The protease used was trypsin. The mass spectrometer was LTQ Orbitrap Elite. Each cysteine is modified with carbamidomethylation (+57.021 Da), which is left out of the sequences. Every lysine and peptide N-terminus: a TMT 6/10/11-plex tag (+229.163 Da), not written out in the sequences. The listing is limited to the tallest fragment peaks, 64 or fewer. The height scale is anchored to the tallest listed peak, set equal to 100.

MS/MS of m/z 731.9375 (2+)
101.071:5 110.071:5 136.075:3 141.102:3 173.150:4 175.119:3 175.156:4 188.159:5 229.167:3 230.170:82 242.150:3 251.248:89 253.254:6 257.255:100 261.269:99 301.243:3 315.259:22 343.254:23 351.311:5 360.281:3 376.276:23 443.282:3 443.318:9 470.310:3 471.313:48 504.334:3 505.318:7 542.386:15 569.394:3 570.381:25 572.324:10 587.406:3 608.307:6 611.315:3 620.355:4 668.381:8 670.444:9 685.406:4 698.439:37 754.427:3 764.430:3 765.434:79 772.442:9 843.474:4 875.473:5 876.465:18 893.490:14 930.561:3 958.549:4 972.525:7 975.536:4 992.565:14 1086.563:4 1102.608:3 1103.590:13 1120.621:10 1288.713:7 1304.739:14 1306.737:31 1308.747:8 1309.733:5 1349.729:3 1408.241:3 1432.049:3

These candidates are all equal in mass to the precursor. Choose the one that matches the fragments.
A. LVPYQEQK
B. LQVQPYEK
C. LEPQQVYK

The answer is B. Match counts for b and y ions: 4 for A, 12 for B and 3 for C.

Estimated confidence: very high
Peak labels: 101.071 = imm(Q), 136.075 = imm(Y), 230.170 = intact tag, 315.259 = a1, 343.254 = b1, 376.276 = y1, 443.318 = a2, 471.313 = b2, 505.318 = y2, 542.386 = a3, 570.381 = b3, 668.381 = y3, 670.444 = a4, 698.439 = b4, 765.434 = y4, 876.465 = y5-NH3, 893.490 = y5, 930.561 = a6, 958.549 = b6, 975.536 = y6-NH3, 992.565 = y6, 1102.608 = y7-H2O, 1103.590 = y7-NH3, 1120.621 = y7
Likely co-fragmented peptide: VNELSAEVQSAQSSKR [z=3] - 175.119 = y1, 443.282 = b2, 572.324 = b3, 685.406 = b4, 772.442 = b5, 843.474 = b6, 972.525 = b7